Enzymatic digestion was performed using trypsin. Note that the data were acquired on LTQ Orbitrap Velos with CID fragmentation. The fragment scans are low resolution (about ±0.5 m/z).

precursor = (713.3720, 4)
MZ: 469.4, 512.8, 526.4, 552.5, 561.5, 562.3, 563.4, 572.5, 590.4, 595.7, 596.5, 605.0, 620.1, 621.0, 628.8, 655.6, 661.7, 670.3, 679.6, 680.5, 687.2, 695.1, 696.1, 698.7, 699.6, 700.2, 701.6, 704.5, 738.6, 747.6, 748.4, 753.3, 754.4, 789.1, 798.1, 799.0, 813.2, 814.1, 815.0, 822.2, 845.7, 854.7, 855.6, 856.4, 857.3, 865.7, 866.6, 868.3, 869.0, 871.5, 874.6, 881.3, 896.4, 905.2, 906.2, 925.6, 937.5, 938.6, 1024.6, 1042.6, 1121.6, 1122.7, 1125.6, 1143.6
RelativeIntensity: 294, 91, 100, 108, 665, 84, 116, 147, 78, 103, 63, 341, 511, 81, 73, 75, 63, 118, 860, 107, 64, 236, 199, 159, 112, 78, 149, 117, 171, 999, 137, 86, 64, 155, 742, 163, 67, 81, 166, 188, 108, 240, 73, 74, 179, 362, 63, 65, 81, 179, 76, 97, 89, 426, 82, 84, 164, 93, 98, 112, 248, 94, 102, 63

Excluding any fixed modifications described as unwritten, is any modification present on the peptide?
No, there is none to report.

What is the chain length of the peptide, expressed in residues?
29 residues long.

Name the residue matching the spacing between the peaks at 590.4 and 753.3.
Between the peaks lies a gap of 162.9, matching tyrosine (Y), for which the residue mass is 163.1.

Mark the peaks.
y15++ = 747.6, b14++ = 679.6, y16++ = 798.1, y11++ = 561.5, y18++ = 905.2, b18++ = 865.7, y12++ = 605.0, y9++ = 469.4, y11 = 1121.6, y17++ = 854.7, b17++ = 822.2, y9 = 937.5, b11 = 1042.6, b12-H2O = 1125.6, b5 = 526.4, y10 = 1024.6, y11 isotope = 1122.7, y9 isotope = 938.6, y7 = 753.3, b10-H2O = 925.6, y6 = 590.4, b9 = 856.4, b12 = 1143.6

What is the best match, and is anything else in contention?
LVALEDGGTSVTITGDISPSPSYVSLGSK
Match probability: 99%
Alternative assignments: n/a